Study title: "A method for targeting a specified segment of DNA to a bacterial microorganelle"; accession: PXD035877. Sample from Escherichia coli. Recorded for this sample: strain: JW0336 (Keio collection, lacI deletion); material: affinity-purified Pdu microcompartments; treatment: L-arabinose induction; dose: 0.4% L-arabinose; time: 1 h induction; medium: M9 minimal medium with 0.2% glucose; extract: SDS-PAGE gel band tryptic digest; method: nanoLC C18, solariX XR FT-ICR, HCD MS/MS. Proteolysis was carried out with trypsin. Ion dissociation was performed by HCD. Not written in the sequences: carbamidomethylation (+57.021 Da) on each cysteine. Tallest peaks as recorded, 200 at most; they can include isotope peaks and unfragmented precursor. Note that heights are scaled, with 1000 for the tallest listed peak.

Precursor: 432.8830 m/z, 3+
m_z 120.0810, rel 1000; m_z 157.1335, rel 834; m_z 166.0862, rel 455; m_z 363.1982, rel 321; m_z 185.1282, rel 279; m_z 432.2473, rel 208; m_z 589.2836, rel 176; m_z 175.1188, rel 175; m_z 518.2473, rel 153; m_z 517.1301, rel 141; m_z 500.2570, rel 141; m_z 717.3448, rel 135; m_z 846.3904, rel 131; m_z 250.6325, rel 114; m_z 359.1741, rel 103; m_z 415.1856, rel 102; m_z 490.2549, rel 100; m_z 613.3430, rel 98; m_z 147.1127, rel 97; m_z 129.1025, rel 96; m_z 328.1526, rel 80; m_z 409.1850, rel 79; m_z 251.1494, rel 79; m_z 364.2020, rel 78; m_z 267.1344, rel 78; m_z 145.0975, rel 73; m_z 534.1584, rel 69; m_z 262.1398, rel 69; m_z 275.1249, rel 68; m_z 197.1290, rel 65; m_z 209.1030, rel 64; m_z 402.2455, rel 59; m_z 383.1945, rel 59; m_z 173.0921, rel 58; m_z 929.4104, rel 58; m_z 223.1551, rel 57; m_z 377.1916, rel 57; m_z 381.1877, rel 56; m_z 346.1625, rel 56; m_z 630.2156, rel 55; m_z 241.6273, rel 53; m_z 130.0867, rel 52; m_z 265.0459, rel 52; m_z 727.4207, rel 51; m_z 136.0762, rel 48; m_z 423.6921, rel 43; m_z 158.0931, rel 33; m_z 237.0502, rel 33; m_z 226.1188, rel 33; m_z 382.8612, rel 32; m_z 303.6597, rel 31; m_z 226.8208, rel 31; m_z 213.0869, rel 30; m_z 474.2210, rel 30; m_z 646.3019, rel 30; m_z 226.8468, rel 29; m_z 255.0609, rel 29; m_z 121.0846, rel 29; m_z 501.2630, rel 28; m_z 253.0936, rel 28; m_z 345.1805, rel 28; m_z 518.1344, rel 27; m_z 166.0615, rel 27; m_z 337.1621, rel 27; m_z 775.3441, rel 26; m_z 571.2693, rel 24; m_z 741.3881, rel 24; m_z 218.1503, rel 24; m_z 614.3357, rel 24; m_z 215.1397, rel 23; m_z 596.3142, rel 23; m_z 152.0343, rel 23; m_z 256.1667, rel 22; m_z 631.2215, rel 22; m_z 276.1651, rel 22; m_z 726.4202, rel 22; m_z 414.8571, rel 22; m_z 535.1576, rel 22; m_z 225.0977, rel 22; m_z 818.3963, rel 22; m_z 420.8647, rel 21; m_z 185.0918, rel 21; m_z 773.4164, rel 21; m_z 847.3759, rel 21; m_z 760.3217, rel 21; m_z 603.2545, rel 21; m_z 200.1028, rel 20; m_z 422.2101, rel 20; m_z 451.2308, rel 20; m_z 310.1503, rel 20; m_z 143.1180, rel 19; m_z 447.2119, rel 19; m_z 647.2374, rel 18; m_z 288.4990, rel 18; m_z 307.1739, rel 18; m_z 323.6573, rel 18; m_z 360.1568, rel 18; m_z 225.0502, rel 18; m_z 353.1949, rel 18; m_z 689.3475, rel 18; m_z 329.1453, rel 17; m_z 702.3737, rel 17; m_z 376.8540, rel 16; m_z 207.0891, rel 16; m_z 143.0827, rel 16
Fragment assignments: 120.0810 imm. F, 121.0846 imm. F isotope, 157.1335 a2, 166.0862 y1, 185.1282 b2, 256.1667 b3, 267.1344 y2, 310.1503 int TAH, 329.1453 int AQE, 337.1621 int HAQ, 346.1625 int AHH, 381.1877 int ATAH, 447.2119 int TAHH, 451.2308 b9++, 474.2210 int HHAQ, 702.3737 b7, 773.4164 b8
Assignment: AIATAHHAQETF
Assignment confidence: very likely
Modifications: none
Molecular formula: C57H85N17O18
Bond coverage: 7 of 11
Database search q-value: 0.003
Source protein: Anthranilate synthase component 1 (trpE, P00895)
Taxon: Escherichia coli
Order taken from the database: A1-I2, T4-H7